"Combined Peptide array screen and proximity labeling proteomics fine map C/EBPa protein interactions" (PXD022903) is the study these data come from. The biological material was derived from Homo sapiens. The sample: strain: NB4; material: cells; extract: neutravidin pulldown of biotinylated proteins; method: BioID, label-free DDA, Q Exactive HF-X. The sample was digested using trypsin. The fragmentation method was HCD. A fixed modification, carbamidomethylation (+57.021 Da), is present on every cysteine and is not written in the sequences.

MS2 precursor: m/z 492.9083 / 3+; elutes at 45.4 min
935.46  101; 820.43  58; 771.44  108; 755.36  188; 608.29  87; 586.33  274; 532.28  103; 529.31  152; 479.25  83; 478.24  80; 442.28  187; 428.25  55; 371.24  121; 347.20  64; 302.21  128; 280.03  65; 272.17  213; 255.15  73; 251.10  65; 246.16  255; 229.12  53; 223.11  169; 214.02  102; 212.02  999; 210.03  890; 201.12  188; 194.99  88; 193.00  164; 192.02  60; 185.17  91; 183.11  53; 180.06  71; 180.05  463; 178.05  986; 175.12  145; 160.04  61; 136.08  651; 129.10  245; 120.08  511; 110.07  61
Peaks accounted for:
175.12 → y1
272.17 → y2
371.24 → y3
442.28 → y4
529.31 → y5
586.33 → y6
820.43 → y8
935.46 → y9
532.28 → y10++
251.10 → b2
255.15 → y2-NH3
223.11 → a2
120.08 → imm(F)
136.08 → imm(Y)
Possible sequences:
  YSYKDSFGSAVPR [99%]
Modified residues: none | Formula: C67H97N17O21 | Monoisotopic mass: 1475.7045 Da | Explained intensity: 33% | Bonds covered: 10 of 12 | Protein match: Transcription factor 20 (TCF20, Q9UGU0) | Residues: 707-719 | Precursor neutral mass: 1475.703 Da